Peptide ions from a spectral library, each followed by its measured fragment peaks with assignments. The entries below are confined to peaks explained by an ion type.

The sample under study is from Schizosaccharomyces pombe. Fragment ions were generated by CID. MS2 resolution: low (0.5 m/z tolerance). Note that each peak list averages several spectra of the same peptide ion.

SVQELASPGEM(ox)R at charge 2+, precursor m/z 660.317
322.2, int 6 [y2]
426.2, int 6 [b4-18]
444.2, int 5 [b4]
557.2, int 15 [b5]
567.3, int 18 [y10^2+]
605.3, int 84 [y5]
606.4, int 12 [y5 M+1]
610.3, int 20 [b6-18]
628.3, int 50 [b6]
629.3, int 13 [b6 M+1]
651.2, int 97 [precursor-18^2+]
692.3, int 100 [y6]
693.4, int 16 [y6 M+1]
697.3, int 11 [b7-18]
715.4, int 33 [b7]
716.4, int 6 [b7 M+1]
763.3, int 41 [y7]
876.5, int 9 [y8]
1005.5, int 6 [y9]
Est. probability: 99%

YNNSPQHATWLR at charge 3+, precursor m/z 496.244
261.1, int 7 [b2-17]
278.1, int 15 [b2]
375.2, int 3 [b3-17]
474.3, int 5 [y3]
475.4, int 2 [y3 M+1]
479.1, int 18 [b4]
504.7, int 16 [y8^2+]
548.5, int 32 [y9^2+]
575.3, int 9 [y4]
576.4, int 2 [y4 M+1]
596.3, int 26 [y10-18^2+]
605.5, int 100 [y10^2+]
653.7, int 10 [y11-17^2+ or y11-18^2+]
662.6, int 32 [y11^2+]
783.4, int 4 [y6]
784.4, int 2 [y6 M+1]
1008.5, int 1 [y8]
Est. probability: 99%

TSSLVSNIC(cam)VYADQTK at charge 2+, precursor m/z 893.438
389.3, int 5 [b4]
470.3, int 9 [b5-18]
488.2, int 11 [b5]
491.3, int 21 [y4]
562.4, int 28 [y5]
671.4, int 6 [b7-18]
672.3, int 7 [b7-17]
707.3, int 11 [y6-18]
725.4, int 63 [y6]
726.4, int 12 [y6 M+1]
755.8, int 6 [y13^2+]
785.3, int 19 [b8-17]
799.5, int 7 [y14^2+]
802.4, int 21 [b8]
803.6, int 6 [b8 M+1]
824.5, int 17 [y7]
884.4, int 7 [precursor-18^2+]
984.4, int 94 [y8]
985.4, int 28 [y8 M+1]
1043.5, int 7 [b10-18]
1044.5, int 12 [b10-17]
1061.5, int 16 [b10]
1062.6, int 7 [b10 M+1]
1097.5, int 27 [y9]
1098.5, int 8 [y9 M+1]
1206.6, int 6 [b11-18]
1207.6, int 7 [b11-17]
1211.5, int 23 [y10]
1212.7, int 10 [y10 M+1]
1224.5, int 12 [b11]
1225.5, int 8 [b11 M+1]
1277.6, int 8 [b12-18]
1280.6, int 6 [y11-18]
1295.6, int 10 [b12]
1296.5, int 5 [b12 M+1]
1298.5, int 100 [y11]
1299.6, int 34 [y11 M+1]
1397.6, int 17 [y12]
1398.6, int 8 [y12 M+1]
1639.7, int 6 [b15]
Est. probability: 99%